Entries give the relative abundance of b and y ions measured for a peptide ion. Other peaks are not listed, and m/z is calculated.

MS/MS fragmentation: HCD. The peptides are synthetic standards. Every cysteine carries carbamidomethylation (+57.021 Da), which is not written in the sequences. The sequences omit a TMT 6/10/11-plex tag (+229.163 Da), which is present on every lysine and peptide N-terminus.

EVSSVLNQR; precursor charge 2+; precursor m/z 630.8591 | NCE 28
• 175.119, int 749 "y1"
• 303.178, int 130 "y2"
• 359.213, int 999 "b1"
• 417.220, int 100 "y3"
• 458.281, int 330 "b2"
• 530.305, int 100 "y4"
• 545.313, int 170 "b3"
• 632.345, int 310 "b4"
• 716.405, int 70 "y6"
• 731.414, int 360 "b5"
• 803.437, int 200 "y7"
• 844.498, int 250 "b6"
• 902.505, int 230 "y8"
• 958.541, int 110 "b7"
• 1086.599, int 90 "b8"

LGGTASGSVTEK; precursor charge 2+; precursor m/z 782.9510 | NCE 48
• 343.254, int 999 "b1"
• 376.276, int 889 "y1"
• 400.276, int 589 "b2"
• 457.297, int 559 "b3"
• 505.318, int 330 "y2"
• 558.345, int 649 "b4"
• 606.366, int 360 "y3"
• 629.382, int 400 "b5"
• 705.434, int 90 "y4"
• 716.414, int 230 "b6"
• 773.435, int 270 "b7"
• 792.466, int 40 "y5"
• 849.488, int 90 "y6"
• 860.468, int 320 "b8"
• 936.520, int 60 "y7"
• 959.536, int 50 "b9"
• 1007.557, int 30 "y8"
• 1222.648, int 30 "y11"

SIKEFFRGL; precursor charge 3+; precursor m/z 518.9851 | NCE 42
• 132.102, int 180 "y1"
• 189.123, int 160 "y2"
• 317.202, int 250 "b1"
• 345.224, int 80 "y3"
• 394.276, int 290 "b3^2"
• 430.286, int 140 "b2"
• 458.797, int 999 "b4^2"
• 492.293, int 90 "y4"
• 532.331, int 759 "b5^2"
• 563.335, int 140 "y7^2"
• 605.865, int 340 "b6^2"
• 619.877, int 160 "y8^2"
• 639.361, int 240 "y5"
• 768.404, int 120 "y6"

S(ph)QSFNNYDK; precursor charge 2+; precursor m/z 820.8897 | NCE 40
• 376.276, int 999 "y1"
• 397.169, int 110 "b1"
• 491.303, int 250 "y2"
• 654.366, int 210 "y3"
• 768.409, int 140 "y4"
• 882.452, int 110 "y5"
• 1029.520, int 50 "y6"
• 1116.552, int 70 "y7"
• 1244.611, int 30 "y8"